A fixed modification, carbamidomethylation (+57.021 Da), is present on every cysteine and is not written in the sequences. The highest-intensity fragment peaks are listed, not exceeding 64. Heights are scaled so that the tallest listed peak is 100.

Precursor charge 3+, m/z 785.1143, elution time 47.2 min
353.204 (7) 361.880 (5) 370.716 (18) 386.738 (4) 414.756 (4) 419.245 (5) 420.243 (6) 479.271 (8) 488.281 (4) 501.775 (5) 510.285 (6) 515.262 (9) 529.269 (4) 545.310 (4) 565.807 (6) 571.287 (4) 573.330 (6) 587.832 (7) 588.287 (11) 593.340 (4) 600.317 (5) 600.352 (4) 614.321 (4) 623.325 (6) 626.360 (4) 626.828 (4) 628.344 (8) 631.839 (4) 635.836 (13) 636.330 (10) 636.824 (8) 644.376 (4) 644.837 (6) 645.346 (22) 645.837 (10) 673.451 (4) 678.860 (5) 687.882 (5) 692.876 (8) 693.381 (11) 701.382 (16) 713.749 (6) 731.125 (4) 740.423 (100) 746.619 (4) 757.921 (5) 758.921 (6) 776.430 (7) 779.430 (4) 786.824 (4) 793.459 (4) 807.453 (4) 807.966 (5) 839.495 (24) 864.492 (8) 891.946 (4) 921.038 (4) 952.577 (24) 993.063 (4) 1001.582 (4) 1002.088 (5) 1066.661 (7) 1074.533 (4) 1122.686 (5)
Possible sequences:
1) ITHYLLNFQTGLLVPAHIFR | almost certain
Mods: none
Monoisotopic mass: 2352.3107 Da
Explained intensity: 56%
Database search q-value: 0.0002
Measured neutral mass: 2352.321 Da
Order not shown by the fragments: I1-H3, L6-F8, P15-R20
Interpreted peaks:
| m/z | ion |
|---|---|
| 370.716 | y6²⁺ |
| 420.243 | y7²⁺ |
| 501.775 | b8²⁺ |
| 515.262 | b4 |
| 565.807 | b9²⁺ |
| 600.352 | a5 |
| 628.344 | b5 |
| 635.836 | b11-H2O²⁺ |
| 636.330 | b11-NH3²⁺ |
| 644.837 | b11²⁺ |
| 692.876 | b12-NH3²⁺ |
| 693.381 | b12-NH3²⁺ M+1 |
| 701.382 | b12²⁺ |
| 740.423 | y6 |
| 757.921 | b13²⁺ |
| 779.430 | prec-NH3³⁺ |
| 807.453 | b14²⁺ |
| 839.495 | y7 |
| 952.577 | y8 |
| 993.063 | y17-NH3²⁺ |
| 1001.582 | y17²⁺ |
| 1002.088 | y17²⁺ M+1 |
| 1122.686 | y10 |

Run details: The biological source of the sample is Ovis aries. enzyme=trypsin. The peptides were measured on timsTOF Pro.